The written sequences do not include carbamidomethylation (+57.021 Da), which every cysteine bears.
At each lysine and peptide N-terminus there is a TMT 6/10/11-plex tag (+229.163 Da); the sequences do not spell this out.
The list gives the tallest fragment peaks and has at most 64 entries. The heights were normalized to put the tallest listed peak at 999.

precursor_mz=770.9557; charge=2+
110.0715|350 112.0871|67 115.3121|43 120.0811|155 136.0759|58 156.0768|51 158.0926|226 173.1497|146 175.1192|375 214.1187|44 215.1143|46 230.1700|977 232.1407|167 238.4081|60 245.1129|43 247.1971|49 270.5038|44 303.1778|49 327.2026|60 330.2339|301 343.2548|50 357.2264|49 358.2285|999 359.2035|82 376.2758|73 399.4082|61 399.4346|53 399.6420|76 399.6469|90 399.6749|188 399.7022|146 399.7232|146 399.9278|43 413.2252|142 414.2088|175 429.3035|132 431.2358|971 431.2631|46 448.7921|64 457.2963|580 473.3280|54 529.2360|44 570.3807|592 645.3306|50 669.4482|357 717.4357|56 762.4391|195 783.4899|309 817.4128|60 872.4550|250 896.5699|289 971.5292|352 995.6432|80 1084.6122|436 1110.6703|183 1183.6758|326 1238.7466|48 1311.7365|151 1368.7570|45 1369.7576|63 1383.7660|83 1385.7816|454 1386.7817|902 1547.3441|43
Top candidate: QVIVNLVDQAGR [confident, 99%]
Chemical formula: C64[13C]4H118N19[15N]O20
Theoretical neutral mass: 1539.8936 Da
Mass error: +2.1 ppm
Intensity explained: 68%
Backbone bonds with an ion: 11 of 11
Stretches of unproven order: none
Assignments: R-NH3 immonium at 112.0871, y1-NH3 at 158.0926, y1 at 175.1192, int VN at 214.1187, y2-NH3 at 215.1143, cleaved tag at 230.1700, y2 at 232.1407, y3 at 303.1778, int IVN at 327.2026, a1 at 330.2339, b1 at 358.2285, y4-H2O at 413.2252, y4-NH3 at 414.2088, a2 at 429.3035, y4 at 431.2358, b2 at 457.2963, y5-NH3 at 529.2360, b3 at 570.3807, y6 at 645.3306, b4 at 669.4482, prec-NH3++ at 762.4391, b5 at 783.4899, y8 at 872.4550, b6 at 896.5699, y9 at 971.5292, b7 at 995.6432, y10 at 1084.6122, b8 at 1110.6703, y11 at 1183.6758

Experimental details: The sample was obtained from Rattus norvegicus. The proteins were cleaved with trypsin. Instrument and fragmentation method: Q Exactive, HCD.